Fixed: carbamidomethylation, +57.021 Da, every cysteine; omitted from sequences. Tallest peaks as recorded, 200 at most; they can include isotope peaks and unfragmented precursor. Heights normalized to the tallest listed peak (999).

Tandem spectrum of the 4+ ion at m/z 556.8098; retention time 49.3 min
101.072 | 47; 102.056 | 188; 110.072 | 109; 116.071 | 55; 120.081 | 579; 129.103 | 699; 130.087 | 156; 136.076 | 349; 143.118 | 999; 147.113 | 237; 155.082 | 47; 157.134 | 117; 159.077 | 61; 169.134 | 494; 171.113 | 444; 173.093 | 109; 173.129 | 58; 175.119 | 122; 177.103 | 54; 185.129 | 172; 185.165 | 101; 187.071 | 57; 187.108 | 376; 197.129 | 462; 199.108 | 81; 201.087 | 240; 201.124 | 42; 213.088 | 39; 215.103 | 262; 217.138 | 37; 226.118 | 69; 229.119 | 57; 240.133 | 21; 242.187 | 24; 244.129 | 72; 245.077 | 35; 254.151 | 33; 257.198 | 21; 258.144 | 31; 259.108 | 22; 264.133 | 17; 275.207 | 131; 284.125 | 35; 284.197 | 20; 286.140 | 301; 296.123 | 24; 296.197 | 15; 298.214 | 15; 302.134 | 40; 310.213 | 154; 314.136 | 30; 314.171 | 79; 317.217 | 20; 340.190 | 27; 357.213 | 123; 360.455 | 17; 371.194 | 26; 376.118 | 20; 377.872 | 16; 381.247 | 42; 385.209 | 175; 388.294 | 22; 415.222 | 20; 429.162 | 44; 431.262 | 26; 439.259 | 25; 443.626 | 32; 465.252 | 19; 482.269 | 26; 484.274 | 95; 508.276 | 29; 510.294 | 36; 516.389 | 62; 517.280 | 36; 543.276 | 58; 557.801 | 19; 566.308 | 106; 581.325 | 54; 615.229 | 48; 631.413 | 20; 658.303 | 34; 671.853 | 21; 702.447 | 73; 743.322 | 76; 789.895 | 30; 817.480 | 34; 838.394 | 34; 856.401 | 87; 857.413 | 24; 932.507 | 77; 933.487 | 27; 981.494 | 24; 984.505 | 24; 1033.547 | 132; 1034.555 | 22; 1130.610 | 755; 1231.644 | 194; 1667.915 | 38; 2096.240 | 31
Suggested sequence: GLDVVPVLAETPTDDADKIKK (prob. 0.99)
Theoretical neutral mass: 2223.1998 Da; Precursor mass error: +4.6 ppm; Share of listed intensity explained: 52%; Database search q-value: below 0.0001; Observed mass: 2223.210 Da
Peaks accounted for:
| m/z | ion |
|---|---|
| 147.113 | y1 |
| 275.207 | y2 |
| 388.294 | y3 |
| 516.389 | y4 |
| 631.413 | y5 |
| 702.447 | y6 |
| 817.480 | y7 |
| 932.507 | y8 |
| 1033.547 | y9 |
| 517.280 | y9^2+ |
| 1130.610 | y10 |
| 1231.644 | y11 |
| 171.113 | b2 |
| 286.140 | b3 |
| 385.209 | b4 |
| 484.274 | b5 |
| 581.325 | b6 |
| 129.103 | y1-18 |
| 130.087 | y1-17 |
| 257.198 | y2-18 |
| 508.276 | y9-18^2+ |
| 671.853 | y12-18^2+ |
| 143.118 | a2 |
| 258.144 | a3 |
| 357.213 | a4 |
| 284.125 | internal-AET-18 |
| 284.197 | internal-VLA |
| 296.123 | internal-PTD-18 |
| 296.197 | internal-VVP |
| 302.134 | internal-AET |
| 310.213 | internal-PVL |
| 314.136 | internal-PTD |
| 314.171 | internal-DVV |
| 381.247 | internal-PVLA |
| 415.222 | internal-LAET |
| 429.162 | internal-PTDD |
| 510.294 | internal-PVLAE |
| 615.229 | internal-PTDDAD |
| 102.056 | immonium E |
| 1034.555 | y9 isotope |

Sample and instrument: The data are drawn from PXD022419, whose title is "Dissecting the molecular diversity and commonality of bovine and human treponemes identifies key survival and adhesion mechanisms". Proteolysis: trypsin. Spectrometer: Q Exactive.